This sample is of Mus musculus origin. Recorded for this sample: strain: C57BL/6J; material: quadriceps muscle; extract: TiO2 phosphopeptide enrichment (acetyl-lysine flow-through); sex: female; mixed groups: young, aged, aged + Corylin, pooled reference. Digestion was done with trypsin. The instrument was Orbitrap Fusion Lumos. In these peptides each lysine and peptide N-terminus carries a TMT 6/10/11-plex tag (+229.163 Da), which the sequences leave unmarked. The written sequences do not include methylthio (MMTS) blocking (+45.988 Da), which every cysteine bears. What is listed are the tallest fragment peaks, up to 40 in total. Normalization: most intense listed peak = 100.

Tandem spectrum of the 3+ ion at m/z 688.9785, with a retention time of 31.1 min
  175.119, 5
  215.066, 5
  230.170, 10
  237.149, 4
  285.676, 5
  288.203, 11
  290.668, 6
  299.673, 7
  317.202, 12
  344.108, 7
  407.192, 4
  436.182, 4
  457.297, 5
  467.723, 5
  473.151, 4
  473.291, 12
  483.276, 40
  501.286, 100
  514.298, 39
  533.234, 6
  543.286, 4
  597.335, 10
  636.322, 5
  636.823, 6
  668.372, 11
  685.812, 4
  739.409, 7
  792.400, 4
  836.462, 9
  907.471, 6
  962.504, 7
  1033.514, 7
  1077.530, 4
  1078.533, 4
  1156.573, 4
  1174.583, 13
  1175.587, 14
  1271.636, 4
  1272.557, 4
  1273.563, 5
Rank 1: SPSPPPDGS[+79.9663]PAAT[+79.9663]PEIR (0.99)
Theoretical neutral mass: 2063.9169 Da; Error: -1.6 ppm; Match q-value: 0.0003; Protein match: Myc box-dependent-interacting protein 1 (Bin1, O08539); Measured neutral mass: 2063.914 Da; Residues the ladder does not order: P2-S3, P4-D7, G8-S9, P10-T13, P14-E15
Peak identities: 175.119 (y1), 230.170 (tag ion), 288.203 (y2), 317.202 (b1), 407.192 (internal-PPPD), 467.723 (y8^2+), 473.291 (a3), 483.276 (b3-H2O), 501.286 (b3), 514.298 (y4), 597.335 (y5-H3PO4), 668.372 (y6-H3PO4), 739.409 (y7-H3PO4), 836.462 (y8-H3PO4), 907.471 (b7), 1033.514 (b9-H3PO4), 1272.557 (y12-H3PO4), 1273.563 (y12-H3PO4 isotope)